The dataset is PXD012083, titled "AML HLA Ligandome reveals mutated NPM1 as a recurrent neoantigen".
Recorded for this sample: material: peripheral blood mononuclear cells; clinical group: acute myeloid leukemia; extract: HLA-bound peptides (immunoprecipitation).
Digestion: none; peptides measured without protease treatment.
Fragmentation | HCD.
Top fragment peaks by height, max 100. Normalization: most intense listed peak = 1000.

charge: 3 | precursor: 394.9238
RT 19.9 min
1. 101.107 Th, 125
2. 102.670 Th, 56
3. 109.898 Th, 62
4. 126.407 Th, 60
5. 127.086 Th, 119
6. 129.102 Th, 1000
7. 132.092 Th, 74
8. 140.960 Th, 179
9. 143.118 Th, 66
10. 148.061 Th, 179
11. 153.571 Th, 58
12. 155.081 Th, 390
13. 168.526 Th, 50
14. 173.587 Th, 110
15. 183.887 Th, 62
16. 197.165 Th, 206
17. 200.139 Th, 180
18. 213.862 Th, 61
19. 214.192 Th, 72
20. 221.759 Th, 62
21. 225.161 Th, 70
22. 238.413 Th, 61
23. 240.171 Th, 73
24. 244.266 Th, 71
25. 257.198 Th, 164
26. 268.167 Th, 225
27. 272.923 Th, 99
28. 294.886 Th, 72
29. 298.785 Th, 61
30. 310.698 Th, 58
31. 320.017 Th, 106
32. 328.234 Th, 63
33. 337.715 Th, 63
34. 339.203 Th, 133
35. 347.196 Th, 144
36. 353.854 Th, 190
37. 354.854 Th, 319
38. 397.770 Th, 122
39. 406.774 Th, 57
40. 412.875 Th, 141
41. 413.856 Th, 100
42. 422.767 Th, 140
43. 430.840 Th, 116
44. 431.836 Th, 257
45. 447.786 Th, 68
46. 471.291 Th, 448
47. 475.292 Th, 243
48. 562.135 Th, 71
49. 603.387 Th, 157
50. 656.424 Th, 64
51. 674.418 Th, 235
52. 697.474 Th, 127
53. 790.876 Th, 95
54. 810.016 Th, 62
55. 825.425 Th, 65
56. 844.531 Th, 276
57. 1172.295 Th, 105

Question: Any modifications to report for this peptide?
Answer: Negative.

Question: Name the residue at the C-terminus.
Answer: Residue: glutamate (E).

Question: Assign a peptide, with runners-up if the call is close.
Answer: {"KLPGIAKKKAE": "almost certain, 99%"}

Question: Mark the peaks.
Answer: 101.107 [a1], 148.061 [y1], 214.192 [a2], 225.161 [b2-NH3], 268.167 [internal LPG], 328.234 [internal AKK], 337.715 [y6++], 339.203 [internal PGIA], 347.196 [y3], 422.767 [y8++], 471.291 [y9++], 475.292 [y4], 603.387 [y5], 656.424 [y6-H2O], 674.418 [y6], 844.531 [y8]